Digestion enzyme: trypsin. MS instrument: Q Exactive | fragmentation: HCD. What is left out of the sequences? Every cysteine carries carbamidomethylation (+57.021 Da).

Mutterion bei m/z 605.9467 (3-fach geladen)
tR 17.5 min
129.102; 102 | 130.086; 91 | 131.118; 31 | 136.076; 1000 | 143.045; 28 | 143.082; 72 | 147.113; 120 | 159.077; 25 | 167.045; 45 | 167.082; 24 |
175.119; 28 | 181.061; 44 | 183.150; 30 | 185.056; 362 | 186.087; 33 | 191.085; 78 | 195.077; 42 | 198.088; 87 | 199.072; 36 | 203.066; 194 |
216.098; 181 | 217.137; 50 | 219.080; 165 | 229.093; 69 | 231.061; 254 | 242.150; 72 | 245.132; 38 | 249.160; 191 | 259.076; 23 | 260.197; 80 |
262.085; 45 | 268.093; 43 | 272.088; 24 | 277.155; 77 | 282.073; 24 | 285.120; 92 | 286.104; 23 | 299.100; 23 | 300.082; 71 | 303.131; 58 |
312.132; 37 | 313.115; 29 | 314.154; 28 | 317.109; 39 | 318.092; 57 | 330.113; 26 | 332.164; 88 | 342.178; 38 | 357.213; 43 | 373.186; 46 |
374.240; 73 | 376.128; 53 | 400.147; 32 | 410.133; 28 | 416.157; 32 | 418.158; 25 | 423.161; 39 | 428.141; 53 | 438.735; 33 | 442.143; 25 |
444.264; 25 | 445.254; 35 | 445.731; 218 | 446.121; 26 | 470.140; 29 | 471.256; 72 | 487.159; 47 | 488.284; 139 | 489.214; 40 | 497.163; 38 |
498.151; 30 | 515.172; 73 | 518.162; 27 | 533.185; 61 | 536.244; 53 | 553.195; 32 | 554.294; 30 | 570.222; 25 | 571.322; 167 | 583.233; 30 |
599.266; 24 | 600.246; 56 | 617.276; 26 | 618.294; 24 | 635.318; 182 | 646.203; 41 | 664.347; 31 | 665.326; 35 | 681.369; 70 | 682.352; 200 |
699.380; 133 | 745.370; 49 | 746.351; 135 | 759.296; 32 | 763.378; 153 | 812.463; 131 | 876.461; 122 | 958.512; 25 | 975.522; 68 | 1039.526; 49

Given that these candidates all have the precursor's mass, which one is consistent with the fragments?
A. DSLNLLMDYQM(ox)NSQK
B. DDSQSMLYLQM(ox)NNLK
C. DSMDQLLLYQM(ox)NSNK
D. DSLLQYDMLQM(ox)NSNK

B, i.e. DDSQSMLYLQM(ox)NNLK. Matched b and y ions: 2 for A, 12 for B, 2 for C and 2 for D.

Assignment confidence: 99%
Fragment annotation:
- y1-H2O, 129.102
- y1-NH3, 130.086
- imm Y, 136.076
- y1, 147.113
- int(SM-CO), 191.085
- int(SQ-H2O), 198.088
- a2, 203.066
- int(SQ), 216.098
- int(ML-CO), 217.137
- int(SM), 219.080
- int(NN), 229.093
- b2, 231.061
- int(LQ), 242.150
- int(ML), 245.132
- int(LY-CO), 249.160
- y2, 260.197
- int(M(ox)N), 262.085
- int(LY), 277.155
- int(SQS-H2O), 285.120
- b3-H2O, 300.082
- int(SQS), 303.131
- int(SML-H2O), 314.154
- b3, 318.092
- int(SML), 332.164
- int(NNL), 342.178
- y3-NH3, 357.213
- y3, 374.240
- int(M(ox)NN), 376.128
- int(DSQS), 418.158
- b4-H2O, 428.141
- y7++, 438.735
- y4-NH3, 471.256
- y4, 488.284
- int(M(ox)NNL), 489.214
- b5-H2O, 515.172
- b5, 533.185
- y5-CH4SO, 571.322
- y5-NH3, 618.294
- y5, 635.318
- y6-CH4SO, 699.380
- y6-NH3, 746.351
- b7-H2O, 759.296
- y6, 763.378
- y7-CH4SO, 812.463
- y7, 876.461
- y8-CH4SO, 975.522
- y8, 1039.526